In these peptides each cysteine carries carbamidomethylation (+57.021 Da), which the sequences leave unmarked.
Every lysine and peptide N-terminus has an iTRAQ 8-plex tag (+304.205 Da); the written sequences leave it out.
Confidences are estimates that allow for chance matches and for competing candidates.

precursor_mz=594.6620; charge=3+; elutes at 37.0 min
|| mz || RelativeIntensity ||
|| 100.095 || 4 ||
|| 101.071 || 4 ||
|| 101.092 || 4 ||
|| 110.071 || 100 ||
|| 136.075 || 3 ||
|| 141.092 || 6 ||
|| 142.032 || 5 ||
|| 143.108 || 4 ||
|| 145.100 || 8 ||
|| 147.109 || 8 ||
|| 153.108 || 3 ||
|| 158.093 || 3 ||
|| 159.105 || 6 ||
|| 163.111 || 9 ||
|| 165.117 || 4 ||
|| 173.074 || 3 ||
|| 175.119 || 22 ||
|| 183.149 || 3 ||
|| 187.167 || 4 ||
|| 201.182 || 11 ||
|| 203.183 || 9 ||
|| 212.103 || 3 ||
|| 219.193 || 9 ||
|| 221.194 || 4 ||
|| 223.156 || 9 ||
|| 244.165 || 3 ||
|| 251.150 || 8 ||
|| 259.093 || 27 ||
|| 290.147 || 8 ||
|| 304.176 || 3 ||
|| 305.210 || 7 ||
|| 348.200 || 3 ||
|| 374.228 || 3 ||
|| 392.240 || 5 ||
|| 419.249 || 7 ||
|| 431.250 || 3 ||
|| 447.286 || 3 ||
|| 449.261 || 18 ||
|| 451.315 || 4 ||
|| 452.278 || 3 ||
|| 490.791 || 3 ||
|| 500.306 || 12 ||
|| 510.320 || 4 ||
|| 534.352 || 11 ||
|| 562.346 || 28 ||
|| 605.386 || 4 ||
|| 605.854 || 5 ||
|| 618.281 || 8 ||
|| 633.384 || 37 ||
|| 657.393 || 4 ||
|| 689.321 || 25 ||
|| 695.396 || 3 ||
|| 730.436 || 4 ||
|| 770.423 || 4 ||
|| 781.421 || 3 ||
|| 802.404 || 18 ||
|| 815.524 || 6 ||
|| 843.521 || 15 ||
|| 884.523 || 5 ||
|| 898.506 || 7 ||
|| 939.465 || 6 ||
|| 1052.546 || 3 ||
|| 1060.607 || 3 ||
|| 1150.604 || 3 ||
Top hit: SGLAPLHLAAQEDR
Confidence: secure, 99%
Mods: only the fixed ones; Molecular formula: C70[13C]7H128N23[15N]O24; Monoisotopic mass: 1780.9739 Da; Error: -5.4 ppm; Bond coverage: 11 of 13; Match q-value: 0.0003; Observed mass: 1780.964 Da; Order not fixed by the main ion series: A10-E12
Fragment annotation:
175.119,y1
290.147,y2
618.281,y5
689.321,y6
802.404,y7
939.465,y8
1052.546,y9
392.240,b1
449.261,b2
562.346,b3
633.384,b4
730.436,b5
843.521,b6
490.791,b7²⁺
158.093,y1-NH3
431.250,b2-H2O
534.352,a3
605.386,a4
815.524,a6
223.156,int LH-CO
251.150,int LH
348.200,int PLH
101.071,immonium Q
110.071,immonium H
305.210,tag ion

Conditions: The sample comes from Capra hircus. Sample conditions: strain: Anhui white goat; material: ovary; itraq mix: prepubertal and pubertal ovaries. The digest was prepared with trypsin. Acquisition was done on Q Exactive HF.